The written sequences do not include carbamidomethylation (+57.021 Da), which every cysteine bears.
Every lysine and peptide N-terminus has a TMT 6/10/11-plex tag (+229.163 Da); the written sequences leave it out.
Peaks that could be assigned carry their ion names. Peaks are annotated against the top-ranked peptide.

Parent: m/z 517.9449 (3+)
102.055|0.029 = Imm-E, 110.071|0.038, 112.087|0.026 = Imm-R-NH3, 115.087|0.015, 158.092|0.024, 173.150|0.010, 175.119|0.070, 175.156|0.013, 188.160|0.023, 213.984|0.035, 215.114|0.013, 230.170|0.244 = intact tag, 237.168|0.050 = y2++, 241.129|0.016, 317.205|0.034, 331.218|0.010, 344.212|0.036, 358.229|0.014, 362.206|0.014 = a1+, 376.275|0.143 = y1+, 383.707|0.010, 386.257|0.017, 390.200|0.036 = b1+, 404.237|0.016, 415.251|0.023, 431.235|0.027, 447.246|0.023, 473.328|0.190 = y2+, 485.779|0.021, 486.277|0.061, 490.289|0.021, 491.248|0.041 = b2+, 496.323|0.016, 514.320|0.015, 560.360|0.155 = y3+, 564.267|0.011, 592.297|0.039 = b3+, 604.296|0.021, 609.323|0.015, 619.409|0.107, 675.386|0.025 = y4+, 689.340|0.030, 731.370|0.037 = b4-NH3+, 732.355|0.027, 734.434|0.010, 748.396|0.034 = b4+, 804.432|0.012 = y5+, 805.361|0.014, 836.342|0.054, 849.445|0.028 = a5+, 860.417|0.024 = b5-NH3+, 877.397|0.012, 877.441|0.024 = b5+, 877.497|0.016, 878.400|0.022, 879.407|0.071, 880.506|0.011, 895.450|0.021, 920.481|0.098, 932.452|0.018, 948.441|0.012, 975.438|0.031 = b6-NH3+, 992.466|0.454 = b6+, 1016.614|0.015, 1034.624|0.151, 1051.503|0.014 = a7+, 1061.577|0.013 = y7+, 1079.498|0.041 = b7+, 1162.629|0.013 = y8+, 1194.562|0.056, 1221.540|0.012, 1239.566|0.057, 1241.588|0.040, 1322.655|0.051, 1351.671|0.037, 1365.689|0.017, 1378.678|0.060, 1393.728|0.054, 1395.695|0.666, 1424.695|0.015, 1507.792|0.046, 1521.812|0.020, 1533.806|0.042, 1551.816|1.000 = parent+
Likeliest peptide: CTTREDSPK - 99%
Mods: only the fixed ones; Chemical formula: C58[13C]8H112N16[15N]2O22S; Matched intensity: 52%; Bond coverage: 8 of 8; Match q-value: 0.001; Protein: Four and a half LIM domains protein 1 (FHL1, Q13642); Position in protein: 92-100; Taxon: Homo sapiens; Precursor neutral mass: 1550.813 Da; Stretches of unproven order: none

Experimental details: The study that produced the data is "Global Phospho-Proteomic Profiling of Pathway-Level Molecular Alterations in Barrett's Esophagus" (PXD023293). This one is from Homo sapiens. Conditions of this sample: material: esophageal biopsy; multiplexed: Barrett's esophagus, paired adjacent normal and non-Barrett's control biopsies. The sample was digested using trypsin. What were the spectra measured on? Q Exactive HF-X. The peak lists were processed by MaxQuant, which moves fragments of known charge to their 1+ m/z.